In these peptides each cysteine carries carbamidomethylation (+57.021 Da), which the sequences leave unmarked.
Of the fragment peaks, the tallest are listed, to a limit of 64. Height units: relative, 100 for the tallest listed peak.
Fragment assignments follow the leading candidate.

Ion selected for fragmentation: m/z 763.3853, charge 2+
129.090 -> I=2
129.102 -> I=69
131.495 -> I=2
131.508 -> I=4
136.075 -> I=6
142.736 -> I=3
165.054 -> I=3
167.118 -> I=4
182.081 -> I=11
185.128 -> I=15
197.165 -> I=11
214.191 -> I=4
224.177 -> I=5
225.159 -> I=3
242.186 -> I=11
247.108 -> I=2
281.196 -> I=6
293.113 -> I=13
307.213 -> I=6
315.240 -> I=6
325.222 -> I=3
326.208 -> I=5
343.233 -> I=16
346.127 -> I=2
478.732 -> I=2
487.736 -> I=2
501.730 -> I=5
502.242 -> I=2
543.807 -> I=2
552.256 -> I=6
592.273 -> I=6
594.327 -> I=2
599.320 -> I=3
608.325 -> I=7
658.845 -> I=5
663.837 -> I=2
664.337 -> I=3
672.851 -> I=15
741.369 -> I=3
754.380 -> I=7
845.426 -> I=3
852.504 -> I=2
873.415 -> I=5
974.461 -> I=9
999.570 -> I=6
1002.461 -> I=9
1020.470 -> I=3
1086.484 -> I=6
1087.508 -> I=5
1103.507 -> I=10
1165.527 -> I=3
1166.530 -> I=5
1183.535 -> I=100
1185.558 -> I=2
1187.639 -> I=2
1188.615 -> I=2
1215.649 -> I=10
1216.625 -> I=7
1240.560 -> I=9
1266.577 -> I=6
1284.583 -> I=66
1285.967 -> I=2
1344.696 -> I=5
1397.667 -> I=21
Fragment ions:
y1 +Y: 182.081
y10: 1086.484
y11 +P: 1183.535
y11^2+: 592.273
y12 +T: 1284.583
y13 +I: 1397.667
b2 +KI: 242.186
b3 +T: 343.233
b9: 852.504
b10 +F: 999.570
b11^2+ +S: 543.807
b12 +E: 1215.649
b12^2+: 608.325
b13 +E: 1344.696
b13^2+: 672.851
y2-H2O: 293.113
y11-H2O: 1165.527
y12-H2O: 1266.577
b2-H2O: 224.177
b2-NH3: 225.159
b3-H2O: 325.222
b3-NH3: 326.208
b12-H2O^2+: 599.320
b13-H2O^2+: 663.837
b13-NH3^2+: 664.337
a2: 214.191
a3: 315.240
precursor-H2O^2+: 754.380
internal SEE: 346.127
Y immonium: 136.075
Peptide: KITPGARGAFSEEY
Conf.: 99%
Alternative assignments: none close
Mods: none | Chemical formula: C68H104N18O22 | Mass error: -0.8 ppm | Explained intensity: 61% | Observed mass: 1524.756 Da | Stretches of unproven order: G5-A9

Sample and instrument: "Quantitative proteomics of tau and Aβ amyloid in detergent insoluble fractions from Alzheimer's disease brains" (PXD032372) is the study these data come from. Species: Homo sapiens. Recorded for this sample: material: frontal cortex; clinical group: Alzheimer's disease. The digesting enzyme was Lys-N. Tandem mass spectra were obtained on Orbitrap Eclipse by means of HCD fragmentation.